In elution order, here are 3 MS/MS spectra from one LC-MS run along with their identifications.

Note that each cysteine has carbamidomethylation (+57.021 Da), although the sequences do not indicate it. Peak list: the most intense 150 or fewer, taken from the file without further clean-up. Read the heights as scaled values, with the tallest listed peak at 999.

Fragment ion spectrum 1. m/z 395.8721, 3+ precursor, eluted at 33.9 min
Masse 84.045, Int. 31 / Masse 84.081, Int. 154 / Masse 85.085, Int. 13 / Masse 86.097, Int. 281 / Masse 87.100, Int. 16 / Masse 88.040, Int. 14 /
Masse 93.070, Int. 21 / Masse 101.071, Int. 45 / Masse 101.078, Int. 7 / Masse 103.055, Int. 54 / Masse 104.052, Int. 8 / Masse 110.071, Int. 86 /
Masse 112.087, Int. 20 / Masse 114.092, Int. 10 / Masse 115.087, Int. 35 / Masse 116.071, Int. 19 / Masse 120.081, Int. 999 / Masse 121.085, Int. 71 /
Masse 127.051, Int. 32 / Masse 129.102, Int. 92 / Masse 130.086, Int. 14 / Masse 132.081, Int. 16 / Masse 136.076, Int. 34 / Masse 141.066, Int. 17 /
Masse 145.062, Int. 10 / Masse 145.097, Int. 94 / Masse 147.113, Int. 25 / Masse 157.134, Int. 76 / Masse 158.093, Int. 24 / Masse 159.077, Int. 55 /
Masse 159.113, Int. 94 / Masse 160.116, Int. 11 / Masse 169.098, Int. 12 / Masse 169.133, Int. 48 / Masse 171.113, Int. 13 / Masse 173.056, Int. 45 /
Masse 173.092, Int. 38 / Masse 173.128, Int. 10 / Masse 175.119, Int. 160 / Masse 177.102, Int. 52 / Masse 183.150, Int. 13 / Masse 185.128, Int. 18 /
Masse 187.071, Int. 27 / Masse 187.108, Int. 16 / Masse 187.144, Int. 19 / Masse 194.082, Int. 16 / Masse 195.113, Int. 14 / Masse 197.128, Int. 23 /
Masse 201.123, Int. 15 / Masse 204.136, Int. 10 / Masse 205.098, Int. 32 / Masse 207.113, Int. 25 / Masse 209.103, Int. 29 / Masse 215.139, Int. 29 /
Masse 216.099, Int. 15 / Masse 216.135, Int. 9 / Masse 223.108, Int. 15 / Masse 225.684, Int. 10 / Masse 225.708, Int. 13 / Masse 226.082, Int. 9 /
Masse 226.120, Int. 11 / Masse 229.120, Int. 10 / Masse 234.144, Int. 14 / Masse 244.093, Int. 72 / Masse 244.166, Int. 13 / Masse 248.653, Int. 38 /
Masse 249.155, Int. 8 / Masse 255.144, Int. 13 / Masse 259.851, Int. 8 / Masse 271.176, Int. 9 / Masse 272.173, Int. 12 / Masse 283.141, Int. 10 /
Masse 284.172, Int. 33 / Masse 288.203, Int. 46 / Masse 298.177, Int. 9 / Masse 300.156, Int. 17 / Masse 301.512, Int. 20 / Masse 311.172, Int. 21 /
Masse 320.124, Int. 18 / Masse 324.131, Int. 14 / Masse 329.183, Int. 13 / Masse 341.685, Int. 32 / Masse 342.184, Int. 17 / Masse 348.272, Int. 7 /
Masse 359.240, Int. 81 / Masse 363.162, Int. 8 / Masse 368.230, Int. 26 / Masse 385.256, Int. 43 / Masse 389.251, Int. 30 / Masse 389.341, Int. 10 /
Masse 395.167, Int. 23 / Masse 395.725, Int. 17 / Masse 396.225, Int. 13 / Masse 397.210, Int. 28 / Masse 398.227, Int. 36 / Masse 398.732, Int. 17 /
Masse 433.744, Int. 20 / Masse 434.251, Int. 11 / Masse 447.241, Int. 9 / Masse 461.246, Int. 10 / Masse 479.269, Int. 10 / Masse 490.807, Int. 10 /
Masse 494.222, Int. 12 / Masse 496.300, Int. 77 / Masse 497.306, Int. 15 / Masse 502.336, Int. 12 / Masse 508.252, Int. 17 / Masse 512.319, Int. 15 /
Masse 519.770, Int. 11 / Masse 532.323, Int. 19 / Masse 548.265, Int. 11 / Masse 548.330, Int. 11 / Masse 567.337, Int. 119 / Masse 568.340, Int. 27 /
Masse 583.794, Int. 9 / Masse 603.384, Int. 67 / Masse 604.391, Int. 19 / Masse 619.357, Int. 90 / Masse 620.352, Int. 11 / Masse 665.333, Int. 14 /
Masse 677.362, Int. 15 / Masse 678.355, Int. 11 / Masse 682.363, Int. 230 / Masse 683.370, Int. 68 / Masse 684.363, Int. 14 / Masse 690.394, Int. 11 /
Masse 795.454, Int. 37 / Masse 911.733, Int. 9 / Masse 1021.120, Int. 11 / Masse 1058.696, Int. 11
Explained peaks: 120.08 [Imm-F] | 86.10 [Imm-L/I] | 682.36 [y6] | 175.12 [y1] | 567.34 [y5] | 110.07 [Imm-H] | 359.24 [y3] | 496.30 [y4] | 157.13 [internal-AI-28] | 244.09 [internal-GDA] | 121.09 [Imm-F iso1] | 683.37 [y6 iso1] | 159.08 [internal-DA-28] | 177.10 [a2] | 288.20 [y2] | 173.06 [internal-GD] | 248.65 [y4^2] | 795.45 [y7] | 398.23 [y7^2] | 284.17 [y5^2] | 341.69 [y6^2] | 205.10 [b2] | 209.10 [internal-AH] | 568.34 [y5 iso1] | 187.07 [internal-DA] | 158.09 [y1-17] | 395.17 [internal-DAHA] | 112.09 [Imm-R-17] | 433.74 [y8^2] | 320.12 [b3] | 185.13 [internal-AI] | 300.16 [internal-DAI] | 342.18 [y6^2 iso1] | 398.73 [y7^2 iso1] | 87.10 [Imm-L/I iso1] | 497.31 [y4 iso1] | 201.12 [internal-ID-28] | 665.33 [y6-17] | 88.04 [Imm-D] | 324.13 [internal-DAH] | 519.77 [y10^2] | 145.06 [internal-GD-28] | 229.12 [internal-ID] | 479.27 [y4-17] | 271.18 [y2-17] | 249.16 [y4^2 iso1]
Top hit: FGDAIDAHALR
Confidence in the match: confident
Apparently also in the isolation window: TASFPLR (2+, m/z 396.23): 173.09 [b2] | 385.26 [y3] | 532.32 [y4] | 619.36 [y5] | 690.39 [y6]

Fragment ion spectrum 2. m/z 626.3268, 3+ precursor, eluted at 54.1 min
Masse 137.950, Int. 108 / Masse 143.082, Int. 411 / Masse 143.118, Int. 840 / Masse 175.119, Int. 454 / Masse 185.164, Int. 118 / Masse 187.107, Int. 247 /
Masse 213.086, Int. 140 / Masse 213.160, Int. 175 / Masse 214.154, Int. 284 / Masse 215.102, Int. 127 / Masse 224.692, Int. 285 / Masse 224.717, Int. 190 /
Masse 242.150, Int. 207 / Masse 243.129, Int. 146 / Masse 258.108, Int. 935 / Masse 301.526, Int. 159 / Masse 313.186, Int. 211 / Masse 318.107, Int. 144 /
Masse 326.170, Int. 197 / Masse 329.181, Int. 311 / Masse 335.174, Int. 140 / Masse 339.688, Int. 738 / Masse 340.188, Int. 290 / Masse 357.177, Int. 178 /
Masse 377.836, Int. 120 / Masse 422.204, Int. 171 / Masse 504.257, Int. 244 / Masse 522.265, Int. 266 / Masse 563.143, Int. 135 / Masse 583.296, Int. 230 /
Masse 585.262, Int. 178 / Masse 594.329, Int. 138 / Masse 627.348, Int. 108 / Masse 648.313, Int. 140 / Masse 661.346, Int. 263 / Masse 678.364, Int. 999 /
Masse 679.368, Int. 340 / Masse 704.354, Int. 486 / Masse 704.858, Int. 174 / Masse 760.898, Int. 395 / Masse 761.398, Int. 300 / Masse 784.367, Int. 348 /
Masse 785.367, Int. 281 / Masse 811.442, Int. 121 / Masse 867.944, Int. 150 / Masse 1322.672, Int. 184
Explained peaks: 678.36 [y5] | 258.11 [b3] | 339.69 [y5^2] | 704.35 [y12^2] | 175.12 [y1] | 143.08 [b2] | 760.90 [y13^2] | 679.37 [y5 iso1] | 329.18 [a4] | 761.40 [y13^2 iso1] | 340.19 [y5^2 iso1] | 661.35 [y5-17] | 187.11 [internal-DV-28] | 504.26 [internal-PSYR] | 583.30 [y10^2] | 357.18 [b4] | 213.16 [internal-VI] | 704.86 [y12^2 iso1] | 867.94 [y15^2] | 213.09 [internal-DP] | 215.10 [internal-DV] | 185.16 [internal-VI-28]
Top hit: AADVILEGMLADPSYRR
Confidence in the match: probable

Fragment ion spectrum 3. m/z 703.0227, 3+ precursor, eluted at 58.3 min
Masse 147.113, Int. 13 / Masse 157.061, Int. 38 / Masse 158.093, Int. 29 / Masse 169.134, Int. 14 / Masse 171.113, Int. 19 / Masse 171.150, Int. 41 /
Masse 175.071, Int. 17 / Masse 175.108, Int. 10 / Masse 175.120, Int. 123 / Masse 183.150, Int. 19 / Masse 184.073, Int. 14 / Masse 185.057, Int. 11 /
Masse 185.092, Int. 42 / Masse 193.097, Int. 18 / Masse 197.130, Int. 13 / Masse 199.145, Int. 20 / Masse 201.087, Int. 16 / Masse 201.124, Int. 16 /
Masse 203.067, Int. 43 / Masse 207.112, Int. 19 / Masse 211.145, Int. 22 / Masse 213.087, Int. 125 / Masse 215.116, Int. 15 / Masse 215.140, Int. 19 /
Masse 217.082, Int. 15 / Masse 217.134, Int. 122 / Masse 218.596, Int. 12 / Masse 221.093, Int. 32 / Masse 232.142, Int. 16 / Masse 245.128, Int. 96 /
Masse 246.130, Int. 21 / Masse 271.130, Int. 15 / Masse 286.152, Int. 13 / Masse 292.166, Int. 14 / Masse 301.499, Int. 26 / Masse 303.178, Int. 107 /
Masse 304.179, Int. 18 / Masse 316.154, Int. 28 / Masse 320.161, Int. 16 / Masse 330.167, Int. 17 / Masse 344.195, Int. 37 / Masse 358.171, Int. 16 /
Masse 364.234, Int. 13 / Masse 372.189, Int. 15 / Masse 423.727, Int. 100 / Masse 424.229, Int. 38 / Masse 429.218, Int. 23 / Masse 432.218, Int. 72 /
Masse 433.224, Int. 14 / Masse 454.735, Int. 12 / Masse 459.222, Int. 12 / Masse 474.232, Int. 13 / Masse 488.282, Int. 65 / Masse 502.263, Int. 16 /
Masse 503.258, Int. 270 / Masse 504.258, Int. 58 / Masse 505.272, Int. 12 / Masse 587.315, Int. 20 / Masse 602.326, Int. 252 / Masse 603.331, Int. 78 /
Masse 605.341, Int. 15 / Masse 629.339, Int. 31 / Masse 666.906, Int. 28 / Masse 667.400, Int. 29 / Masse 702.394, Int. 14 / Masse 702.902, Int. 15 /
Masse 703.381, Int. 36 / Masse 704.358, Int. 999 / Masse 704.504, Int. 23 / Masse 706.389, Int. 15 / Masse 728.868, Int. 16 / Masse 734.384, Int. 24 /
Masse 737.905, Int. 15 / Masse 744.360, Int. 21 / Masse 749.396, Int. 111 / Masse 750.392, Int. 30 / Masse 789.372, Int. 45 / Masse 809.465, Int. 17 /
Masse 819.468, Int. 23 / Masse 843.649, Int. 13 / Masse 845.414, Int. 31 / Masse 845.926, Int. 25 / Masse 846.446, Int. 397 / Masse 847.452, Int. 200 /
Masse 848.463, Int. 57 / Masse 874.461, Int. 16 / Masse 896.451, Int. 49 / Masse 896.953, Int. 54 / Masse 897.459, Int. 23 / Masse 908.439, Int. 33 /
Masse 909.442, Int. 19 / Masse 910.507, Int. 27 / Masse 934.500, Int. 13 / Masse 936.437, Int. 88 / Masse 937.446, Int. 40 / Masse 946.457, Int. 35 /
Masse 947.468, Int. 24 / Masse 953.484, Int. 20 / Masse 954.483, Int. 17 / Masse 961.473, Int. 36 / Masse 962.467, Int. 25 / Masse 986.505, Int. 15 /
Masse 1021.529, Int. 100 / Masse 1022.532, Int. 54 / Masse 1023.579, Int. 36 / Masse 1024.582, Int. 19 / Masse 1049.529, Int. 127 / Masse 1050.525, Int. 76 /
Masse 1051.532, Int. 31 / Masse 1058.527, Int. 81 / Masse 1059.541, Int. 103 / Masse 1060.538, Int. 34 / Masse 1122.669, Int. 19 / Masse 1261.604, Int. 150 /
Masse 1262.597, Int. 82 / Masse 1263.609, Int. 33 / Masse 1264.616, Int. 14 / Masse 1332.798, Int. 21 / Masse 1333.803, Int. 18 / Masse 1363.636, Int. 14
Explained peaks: 846.45 [y8] | 503.26 [y5] | 602.33 [y6] | 847.45 [y8 iso1] | 1261.60 [b11] | 1049.53 [b9] | 213.09 [internal-PD] | 175.12 [y1] | 217.13 [internal-PF-28] | 749.40 [y7] | 303.18 [y3] | 423.73 [y8^2] | 1021.53 [a9] | 245.13 [internal-PF] | 936.44 [b8] | 1262.60 [b11 iso1] | 1058.53 [y10] | 603.33 [y6 iso1] | 1050.53 [b9 iso1] | 432.22 [y4] | 504.26 [y5 iso1] | 1022.53 [a9 iso1] | 896.95 [y16^2 iso1] | 896.45 [y16^2] | 789.37 [b7] | 203.07 [b2] | 185.09 [internal-PD-28] | 937.45 [b8 iso1] | 424.23 [y8^2 iso1] | 344.20 [internal-PFV] | 961.47 [y9] | 1263.61 [b11 iso2] | 1051.53 [b9 iso2] | 158.09 [y1-17] | 316.15 [b3] | 897.46 [y16^2 iso2] | 211.15 [internal-LP] | 744.36 [b13-18^2] | 246.13 [internal-PF iso1] | 215.14 [internal-LT] | 183.15 [internal-LP-28] | 171.11 [internal-VA] | 304.18 [internal-RF] | 175.07 [a2] | 330.17 [internal-DLT] | 232.14 [y2] | 201.09 [internal-AE] | 217.08 [internal-TD] | 215.12 [y2-17] | 1264.62 [b11 iso3] | 433.22 [y4 iso1] | 474.23 [internal-TTDR] | 197.13 [internal-LT-18] | 286.15 [y3-17] | 459.22 [internal-DPFV] | 185.06 [b2-18]
Top hit: SDLTTDRFLPDPFVAEAGR
Confidence in the match: confident
Apparently also in the isolation window: VVYADNDPIVLTHAEALLR (3+, m/z 703.72): 199.15 [b2] | 809.47 [y7] | 910.51 [y8] | 1122.67 [y10] | 1332.80 [y12]

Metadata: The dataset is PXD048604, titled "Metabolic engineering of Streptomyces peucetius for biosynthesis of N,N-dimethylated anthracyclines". The sample was obtained from Streptomyces peucetius subsp. caesius. Peptides were generated by digestion with trypsin. Instrument: Q Exactive HF; fragmentation: HCD.